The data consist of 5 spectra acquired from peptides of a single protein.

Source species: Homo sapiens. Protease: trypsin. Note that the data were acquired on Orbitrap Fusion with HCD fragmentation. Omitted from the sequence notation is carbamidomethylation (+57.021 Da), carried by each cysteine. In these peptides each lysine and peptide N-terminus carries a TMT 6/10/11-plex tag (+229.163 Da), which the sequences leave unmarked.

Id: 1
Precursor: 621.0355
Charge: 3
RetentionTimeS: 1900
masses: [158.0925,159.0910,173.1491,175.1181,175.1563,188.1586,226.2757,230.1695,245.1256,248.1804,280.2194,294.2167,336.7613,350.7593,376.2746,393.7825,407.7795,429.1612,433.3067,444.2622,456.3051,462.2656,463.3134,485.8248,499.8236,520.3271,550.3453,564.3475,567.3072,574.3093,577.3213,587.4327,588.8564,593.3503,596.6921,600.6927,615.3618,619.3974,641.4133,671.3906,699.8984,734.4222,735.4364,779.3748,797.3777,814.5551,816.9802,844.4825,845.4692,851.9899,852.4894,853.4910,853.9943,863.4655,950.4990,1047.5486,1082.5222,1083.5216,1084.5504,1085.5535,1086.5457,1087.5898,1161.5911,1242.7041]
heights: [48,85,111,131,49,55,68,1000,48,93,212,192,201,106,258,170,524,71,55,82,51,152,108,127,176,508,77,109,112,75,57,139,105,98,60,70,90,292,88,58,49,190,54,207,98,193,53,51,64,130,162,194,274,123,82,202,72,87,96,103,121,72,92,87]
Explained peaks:
230.1695: tag ion
407.7795: b3++
520.3271: y3+
619.3974: y4+
376.2746: y1+
1047.5486: y8+
814.5551: b3+
294.2167: b1++
734.4222: y5+
499.8236: b5++
587.4327: b1+
863.4655: y6+
564.3475: b6++
350.7593: b2++
1161.5911: y9+
615.3618: precursor-NH3+++
1242.7041: b7+
950.4990: y7+
429.1612: internal PSED
671.3906: b8++
456.3051: b4++
699.8984: b9++
Match: KINPSEDVGSK - near certain, 99%

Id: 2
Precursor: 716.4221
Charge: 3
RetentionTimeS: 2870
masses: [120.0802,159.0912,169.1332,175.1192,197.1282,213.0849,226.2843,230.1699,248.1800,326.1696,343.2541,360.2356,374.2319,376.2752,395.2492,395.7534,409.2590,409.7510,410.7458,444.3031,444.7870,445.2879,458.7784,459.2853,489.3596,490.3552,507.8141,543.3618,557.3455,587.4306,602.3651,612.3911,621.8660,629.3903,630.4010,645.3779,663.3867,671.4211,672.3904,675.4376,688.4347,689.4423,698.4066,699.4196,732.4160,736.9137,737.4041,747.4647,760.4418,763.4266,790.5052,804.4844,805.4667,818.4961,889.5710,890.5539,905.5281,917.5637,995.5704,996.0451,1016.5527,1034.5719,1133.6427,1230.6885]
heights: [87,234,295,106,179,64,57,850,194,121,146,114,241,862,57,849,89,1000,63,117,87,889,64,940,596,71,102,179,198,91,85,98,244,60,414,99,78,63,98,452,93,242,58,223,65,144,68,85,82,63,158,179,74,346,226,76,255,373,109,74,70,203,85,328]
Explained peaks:
409.7510: b3++
459.2853: b4++
376.2752: y1+
230.1699: tag ion
489.3596: y2+
675.4376: y3+
917.5637: b4+
818.4961: b3+
1230.6885: y8+
169.1332: internal VP-CO
905.5281: y5+
621.8660: b7++
374.2319: b2++
159.0912: Imm-W
889.5710: a4+
1034.5719: y6+
557.3455: b6++
804.4844: y4+
197.1282: internal VP
790.5052: a3+
736.9137: b9++
326.1696: internal PVE
507.8141: b5++
672.3904: b8++
587.4306: b1+
1133.6427: y7+
747.4647: b2+
663.3867: b8-H2O++
1016.5527: y6-H2O+
Match: KCAVPVETEWLK - near certain, 99%

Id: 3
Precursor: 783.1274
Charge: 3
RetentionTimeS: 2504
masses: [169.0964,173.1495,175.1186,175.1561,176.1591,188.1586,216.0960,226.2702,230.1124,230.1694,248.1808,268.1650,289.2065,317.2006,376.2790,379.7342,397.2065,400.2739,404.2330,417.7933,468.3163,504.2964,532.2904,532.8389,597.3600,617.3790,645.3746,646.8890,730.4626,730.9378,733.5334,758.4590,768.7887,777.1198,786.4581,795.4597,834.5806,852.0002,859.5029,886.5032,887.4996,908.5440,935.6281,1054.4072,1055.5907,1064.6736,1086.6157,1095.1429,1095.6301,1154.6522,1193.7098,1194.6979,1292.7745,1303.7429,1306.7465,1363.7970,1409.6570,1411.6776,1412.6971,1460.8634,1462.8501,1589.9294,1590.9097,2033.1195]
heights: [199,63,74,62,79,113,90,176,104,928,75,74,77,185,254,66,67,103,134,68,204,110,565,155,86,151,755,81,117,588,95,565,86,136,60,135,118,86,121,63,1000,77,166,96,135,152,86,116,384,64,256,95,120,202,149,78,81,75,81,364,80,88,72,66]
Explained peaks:
887.4996: b6+
230.1694: tag ion
645.3746: b4+
730.9378: y9++
758.4590: b5+
532.2904: b3+
1460.8634: y9+
1193.7098: y6+
376.2790: y1+
468.3163: y4++
169.0964: internal PA
317.2006: b1+
935.6281: y4+
532.8389: y5++
1064.6736: y5+
617.3790: a4+
777.1198: precursor-H2O+++
795.4597: y10++
1055.5907: b8+
404.2330: b2+
859.5029: a6+
1292.7745: y7+
834.5806: y3+
730.4626: a5+
504.2964: a3+
733.5334: y2+
216.0960: internal SQ
852.0002: y11++
597.3600: y6++
646.8890: y7++
289.2065: a1+
908.5440: y12++
268.1650: internal PAV
417.7933: y3++
397.2065: internal EPAV
1154.6522: b9+
786.4581: y10-H2O++
Match: SSQLLEPAVEETTKK - near certain, 99%

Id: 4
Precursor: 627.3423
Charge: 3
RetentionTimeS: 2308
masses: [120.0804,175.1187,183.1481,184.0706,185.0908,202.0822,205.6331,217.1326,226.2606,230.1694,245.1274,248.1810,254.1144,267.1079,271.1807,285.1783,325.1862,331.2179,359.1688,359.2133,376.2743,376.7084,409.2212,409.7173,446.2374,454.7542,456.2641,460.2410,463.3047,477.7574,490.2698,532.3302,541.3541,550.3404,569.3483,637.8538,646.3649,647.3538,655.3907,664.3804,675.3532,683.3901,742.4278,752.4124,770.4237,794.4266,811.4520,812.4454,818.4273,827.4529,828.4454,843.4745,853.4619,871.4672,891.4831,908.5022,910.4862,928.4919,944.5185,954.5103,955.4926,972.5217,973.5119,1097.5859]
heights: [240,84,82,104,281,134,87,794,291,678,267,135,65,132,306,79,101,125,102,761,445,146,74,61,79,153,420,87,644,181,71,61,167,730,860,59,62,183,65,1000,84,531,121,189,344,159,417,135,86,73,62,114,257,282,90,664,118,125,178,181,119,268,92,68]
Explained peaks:
664.3804: y4+
569.3483: b3+
217.1326: internal PF-CO
359.2133: b1+
550.3404: y3+
230.1694: tag ion
908.5022: y6+
463.3047: y2+
683.3901: b4+
376.2743: y1+
456.2641: b2+
811.4520: y5+
770.4237: b5+
871.4672: b6+
972.5217: b7+
245.1274: internal PF
853.4619: b6-H2O+
120.0804: Imm-F
752.4124: b5-H2O+
647.3538: y4-NH3+
954.5103: b7-H2O+
944.5185: a7+
541.3541: a3+
794.4266: y5-NH3+
454.7542: y6++
202.0822: internal NS
331.2179: a1+
742.4278: a5+
955.4926: b7-NH3+
843.4745: a6+
184.0706: internal NS-H2O
359.1688: internal PFN
325.1862: internal PIN
891.4831: y6-NH3+
446.2374: y6-NH3++
646.3649: y4-H2O+
532.3302: y3-H2O+
Match: EPINSTTPFNSSK - near certain, 99%

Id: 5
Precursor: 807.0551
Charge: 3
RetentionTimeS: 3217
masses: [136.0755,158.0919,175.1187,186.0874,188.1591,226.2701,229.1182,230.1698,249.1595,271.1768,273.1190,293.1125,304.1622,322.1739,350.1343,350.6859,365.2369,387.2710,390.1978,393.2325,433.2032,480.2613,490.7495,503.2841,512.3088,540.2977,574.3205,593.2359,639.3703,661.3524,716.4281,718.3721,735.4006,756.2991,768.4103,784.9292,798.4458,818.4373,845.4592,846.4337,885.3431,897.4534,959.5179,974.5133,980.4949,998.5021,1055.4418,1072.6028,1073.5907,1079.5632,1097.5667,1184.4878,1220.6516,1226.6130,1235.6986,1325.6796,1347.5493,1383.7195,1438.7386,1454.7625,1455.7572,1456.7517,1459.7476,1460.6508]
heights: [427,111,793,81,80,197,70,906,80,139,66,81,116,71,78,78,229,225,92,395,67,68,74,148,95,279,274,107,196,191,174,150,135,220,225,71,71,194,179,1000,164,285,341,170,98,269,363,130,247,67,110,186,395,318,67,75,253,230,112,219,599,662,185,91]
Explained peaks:
846.4337: b6+
230.1698: tag ion
175.1187: y1+
136.0755: Imm-Y
1055.4418: y8+
959.5179: b7+
574.3205: b3+
1347.5493: y10+
756.2991: y5+
818.4373: a6+
661.3524: b4+
1184.4878: y9+
885.3431: y6+
718.3721: b5+
503.2841: b2+
1072.6028: b8+
304.1622: y2+
158.0919: y1-NH3+
593.2359: y4+
390.1978: b1+
350.1343: internal YEG
433.2032: y3+
273.1190: internal SGQ
Match: CLASGQILYEGLEYCEER - near certain, 99%

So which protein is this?
Protein ELYS (AHCTF1, Q8WYP5).